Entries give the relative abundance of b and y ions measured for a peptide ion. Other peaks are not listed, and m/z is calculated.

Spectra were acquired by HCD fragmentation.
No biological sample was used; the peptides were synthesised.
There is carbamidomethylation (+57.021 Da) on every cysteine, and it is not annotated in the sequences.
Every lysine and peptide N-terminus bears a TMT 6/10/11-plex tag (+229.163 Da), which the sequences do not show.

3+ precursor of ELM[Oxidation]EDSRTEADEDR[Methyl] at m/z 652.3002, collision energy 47
189.135:999 [y1]
304.162:400 [y2]
359.213:529 [b1]
433.204:460 [y3]
472.297:300 [b2]
503.233:70 [y8++]
546.749:549 [y9++]
548.231:110 [y4]
604.263:30 [y10++]
619.268:220 [y5]
668.784:20 [y11++]
748.311:140 [y6]
849.358:180 [y7]

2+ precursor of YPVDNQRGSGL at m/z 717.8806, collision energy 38
132.102:30 [y1]
189.123:60 [y2]
333.177:10 [y4]
393.234:999 [b1]
489.278:40 [y5]
490.286:60 [b2]
521.767:60 [y10++]
551.796:140 [b7++]
580.307:20 [b8++]
589.355:160 [b3]
617.337:40 [y6]
623.823:20 [b9++]
652.333:50 [b10++]
704.382:430 [b4]
731.379:699 [y7]
818.425:80 [b5]
846.406:110 [y8]
945.475:80 [y9]
946.483:90 [b6]
1042.528:989 [y10]

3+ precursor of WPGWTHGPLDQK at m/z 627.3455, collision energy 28
366.726:20 [y4++]
376.276:430 [y1]
415.253:370 [y5++]
416.250:430 [b1]
443.763:709 [y6++]
497.758:509 [b6++]
504.334:559 [y2]
512.293:639 [y7++]
513.302:20 [b2]
526.269:999 [b7++]
562.817:160 [y8++]
570.324:90 [b3]
574.796:70 [b8++]
619.361:500 [y3]
631.338:280 [b9++]
655.856:20 [y9++]
688.851:569 [b10++]
732.445:130 [y4]
732.893:490 [y11++]
752.880:70 [b11++]
756.403:210 [b4]
829.498:609 [y5]
857.451:539 [b5]
886.520:779 [y6]
994.510:260 [b6]
1023.578:40 [y7]
1051.531:70 [b7]

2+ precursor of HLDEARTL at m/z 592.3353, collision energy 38
233.150:170 [y2]
362.695:310 [b4++]
367.229:490 [b1]
398.214:90 [b5++]
460.288:739 [y4]
476.264:400 [b6++]
480.313:170 [b2]
526.788:200 [b7++]
589.330:859 [y5]
595.340:999 [b3]
704.357:300 [y6]
724.383:509 [b4]
795.420:230 [b5]
817.441:400 [y7]

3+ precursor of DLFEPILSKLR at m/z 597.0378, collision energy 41
175.119:330 [y1]
288.203:50 [y2]
323.234:10 [y3++]
345.197:450 [b1]
366.750:40 [y4++]
423.292:40 [y5++]
458.281:500 [b2]
479.834:10 [y6++]
528.361:659 [y7++]
592.882:70 [y8++]
605.350:549 [b3]
645.461:30 [y3]
666.416:90 [y9++]
722.958:150 [y10++]
732.493:160 [y4]
734.392:999 [b4]
751.455:70 [b9++]
807.997:90 [b10++]
831.445:90 [b5]
845.577:190 [y5]
944.529:110 [b6]
958.661:60 [y6]
1055.714:400 [y7]
1057.613:30 [b7]
1144.645:20 [b8]
1184.756:90 [y8]
1331.825:40 [y9]

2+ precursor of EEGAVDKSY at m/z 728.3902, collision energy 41
359.213:450 [b1]
488.255:390 [b2]
545.277:370 [b3]
594.337:60 [b7++]
616.314:639 [b4]
626.371:699 [y3]
637.853:60 [b8++]
715.382:300 [b5]
741.398:250 [y4]
830.409:999 [b6]
840.466:110 [y5]
911.504:60 [y6]
968.525:190 [y7]
1097.568:170 [y8]

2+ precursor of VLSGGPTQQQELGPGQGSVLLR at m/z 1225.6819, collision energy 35
175.119:83 [y1]
288.203:23 [y2]
329.239:230 [b1]
401.287:34 [y3]
442.323:172 [b2]
500.355:18 [y4]
529.355:108 [b3]
586.376:69 [b4]
587.388:25 [y5]
643.398:101 [b5]
644.409:62 [y6]
740.450:7 [b6]
772.468:18 [y7]
829.489:9 [y8]
841.498:39 [b7]
904.487:7 [y17++]
926.542:110 [y9]
969.557:64 [b8]
983.563:200 [y10]
1061.566:5 [y21++]
1096.647:129 [y11]
1097.615:92 [b9]
1225.674:999 [b10]
1353.749:73 [y13]
1354.716:131 [b11]
1467.800:78 [b12]
1481.807:62 [y14]
1524.822:53 [b13]
1609.866:32 [y15]
1678.896:5 [b15]
1710.913:11 [y16]
1807.966:60 [y17]
1864.988:39 [y18]
1922.009:60 [y19]